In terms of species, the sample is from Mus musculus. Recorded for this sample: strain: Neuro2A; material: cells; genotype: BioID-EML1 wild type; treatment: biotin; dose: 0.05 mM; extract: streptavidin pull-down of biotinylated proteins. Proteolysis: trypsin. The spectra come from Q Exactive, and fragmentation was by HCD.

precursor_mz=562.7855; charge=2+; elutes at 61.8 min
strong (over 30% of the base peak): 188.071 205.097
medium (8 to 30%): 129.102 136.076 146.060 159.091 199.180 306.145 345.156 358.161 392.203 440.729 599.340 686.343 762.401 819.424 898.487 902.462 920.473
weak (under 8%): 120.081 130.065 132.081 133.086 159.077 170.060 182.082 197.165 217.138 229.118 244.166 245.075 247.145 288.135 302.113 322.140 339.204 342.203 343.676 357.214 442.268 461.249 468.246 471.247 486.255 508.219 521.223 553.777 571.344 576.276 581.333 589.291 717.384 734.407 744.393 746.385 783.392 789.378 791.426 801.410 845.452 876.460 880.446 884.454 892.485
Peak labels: 205.097 is y1 | 306.145 is y2 | 357.214 is b3 | 486.255 is b4 | 599.340 is b5 | 762.401 is b6 | 819.424 is b7 | 920.473 is b8 | 288.135 is y2-H2O | 345.156 is y3-H2O | 508.219 is y4-H2O | 339.204 is b3-H2O | 468.246 is b4-H2O | 581.333 is b5-H2O | 744.393 is b6-H2O | 801.410 is b7-H2O | 902.462 is b8-H2O | 571.344 is a5 | 734.407 is a6 | 791.426 is a7 | 553.777 is prec-H2O 2+ | 159.077 is internal-GT | 229.118 is internal-LD | 245.075 is internal-DE | 322.140 is internal-YGT | 358.161 is internal-LDE | 471.247 is internal-LDEL | 521.223 is internal-DELY | 136.076 is imm Y | 159.091 is imm W
Sequence: KLDELYGTW
Reliability: high, 99%
Chemical formula: C53H77N11O16 | Theoretical neutral mass: 1123.5550 Da | Backbone bonds with an ion: 6 of 8 | From protein: Large ribosomal subunit protein uL4 (Rpl4, Q9D8E6) | Measured neutral mass: 1123.556 Da